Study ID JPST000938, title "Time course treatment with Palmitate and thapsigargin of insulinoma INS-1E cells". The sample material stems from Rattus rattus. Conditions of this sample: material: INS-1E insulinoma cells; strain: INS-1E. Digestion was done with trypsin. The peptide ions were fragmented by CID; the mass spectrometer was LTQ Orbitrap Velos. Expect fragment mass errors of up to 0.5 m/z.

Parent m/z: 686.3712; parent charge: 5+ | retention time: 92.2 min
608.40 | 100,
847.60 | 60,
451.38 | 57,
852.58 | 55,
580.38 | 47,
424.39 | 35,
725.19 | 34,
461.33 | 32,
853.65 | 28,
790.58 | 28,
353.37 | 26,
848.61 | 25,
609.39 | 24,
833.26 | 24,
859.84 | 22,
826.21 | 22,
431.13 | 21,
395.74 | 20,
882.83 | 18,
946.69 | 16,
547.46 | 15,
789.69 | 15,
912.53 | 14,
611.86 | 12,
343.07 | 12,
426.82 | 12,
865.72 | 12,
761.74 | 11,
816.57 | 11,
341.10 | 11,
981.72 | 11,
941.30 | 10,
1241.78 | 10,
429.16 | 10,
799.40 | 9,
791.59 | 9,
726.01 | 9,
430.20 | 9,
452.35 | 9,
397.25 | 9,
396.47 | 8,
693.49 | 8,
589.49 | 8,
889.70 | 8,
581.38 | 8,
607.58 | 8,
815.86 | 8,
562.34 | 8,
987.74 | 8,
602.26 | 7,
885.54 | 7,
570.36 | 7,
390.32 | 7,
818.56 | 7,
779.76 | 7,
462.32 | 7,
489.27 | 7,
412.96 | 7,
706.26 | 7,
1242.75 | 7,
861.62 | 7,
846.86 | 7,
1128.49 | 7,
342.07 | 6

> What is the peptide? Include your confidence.
1. [iTRAQ8plex]-GVFPFPEVSQEELSEINQFVGPLEK[iTRAQ8plex] (confidence 0.99)

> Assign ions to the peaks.
b3 at 608.40, y5 at 847.60, y1 at 451.38, b5 at 852.58, y2 at 580.38, y5++ at 424.39, y10++ at 725.19, b2 at 461.33, b5 M+1 at 853.65, y4 at 790.58, y5 M+1 at 848.61, b3 M+1 at 609.39, y12++ at 833.26, b12++ at 826.21, b13++ at 882.83, y6 at 946.69, y7++ at 547.46, y11++ at 789.69, b15-H2O++ at 981.72, b19++ at 1241.78, y4 M+1 at 791.59, y1 M+1 at 452.35, y3 at 693.49, y13++ at 889.70, y2 M+1 at 581.38, y2-H2O at 562.34, b2 M+1 at 462.32

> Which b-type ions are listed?
b2, b3, b5, b12, b13 and b19.

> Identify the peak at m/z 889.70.
The peak at m/z 889.70 is y13++: the last 13 residues (LSEINQFVGPLEK), charge 2+.